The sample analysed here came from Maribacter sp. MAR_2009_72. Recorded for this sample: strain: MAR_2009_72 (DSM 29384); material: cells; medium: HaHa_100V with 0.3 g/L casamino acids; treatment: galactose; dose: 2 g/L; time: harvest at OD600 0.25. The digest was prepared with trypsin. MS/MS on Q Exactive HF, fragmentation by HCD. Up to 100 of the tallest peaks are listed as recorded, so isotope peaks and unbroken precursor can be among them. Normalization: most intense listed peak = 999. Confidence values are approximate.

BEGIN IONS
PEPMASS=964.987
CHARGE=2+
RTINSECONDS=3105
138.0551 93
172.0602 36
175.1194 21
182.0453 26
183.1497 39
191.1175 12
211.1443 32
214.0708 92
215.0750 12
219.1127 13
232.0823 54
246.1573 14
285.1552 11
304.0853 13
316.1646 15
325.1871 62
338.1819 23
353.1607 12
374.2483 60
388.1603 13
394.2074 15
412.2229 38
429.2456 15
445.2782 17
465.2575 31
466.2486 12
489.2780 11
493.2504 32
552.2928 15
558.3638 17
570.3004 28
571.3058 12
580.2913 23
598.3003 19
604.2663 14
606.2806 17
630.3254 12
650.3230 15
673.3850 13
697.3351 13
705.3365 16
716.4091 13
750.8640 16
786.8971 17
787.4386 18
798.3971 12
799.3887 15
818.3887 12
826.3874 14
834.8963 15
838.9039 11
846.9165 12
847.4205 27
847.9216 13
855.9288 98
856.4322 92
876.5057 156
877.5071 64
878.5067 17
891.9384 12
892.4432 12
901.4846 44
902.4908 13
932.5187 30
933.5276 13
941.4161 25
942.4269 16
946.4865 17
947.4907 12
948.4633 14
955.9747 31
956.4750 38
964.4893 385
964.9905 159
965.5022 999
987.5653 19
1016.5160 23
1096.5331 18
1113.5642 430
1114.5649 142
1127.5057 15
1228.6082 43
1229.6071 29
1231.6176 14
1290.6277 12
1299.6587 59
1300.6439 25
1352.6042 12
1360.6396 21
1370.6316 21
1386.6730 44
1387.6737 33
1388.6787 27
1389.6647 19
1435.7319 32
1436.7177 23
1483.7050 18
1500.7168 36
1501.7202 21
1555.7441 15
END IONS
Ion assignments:
175.1194,y1 +R
246.1573,y2 +A
374.2483,y3 +K
489.2780,y4 +D
716.4091,y6 +NL
787.4386,y7 +A
901.4846,y8 +N
1016.5160,y9 +D
1113.5642,y10 +P
1299.6587,y11 +W
650.3230,y11^2
1386.6730,y12 +S
1500.7168,y13 +N
750.8640,y13^2
855.9288,y15^2 +PL
219.1127,b2 +FA
316.1646,b3 +P
429.2456,b4 +L
630.3254,b6 +NS
1555.7441,b14
1096.5331,y10-NH3
1483.7050,y13-NH3
846.9165,y15-H2O^2
847.4205,y15-NH3^2
798.3971,b7-H2O
799.3887,b7-NH3
191.1175,a2
955.9747,precursor-H2O^2
964.9905,precursor^2
183.1497,int. PL-CO
211.1443,int. PL
325.1871,int. PLN
388.1603,int. NSW
598.3003,int. PLNSW
847.9216,y15-NH3^2 13C
856.4322,y15^2 13C
902.4908,y8 13C
956.4750,precursor-H2O^2 13C
1114.5649,y10 13C
1387.6737,y12 13C
1388.6787,y12 13C2
1501.7202,y13 13C
Suggested sequence: FAPLNSWPDNANLDKAR
Match probability: 99%
Modified residues: none | Calculated mass: 1927.9541 Da | Matched intensity: 39% | Precursor neutral mass: 1927.959 Da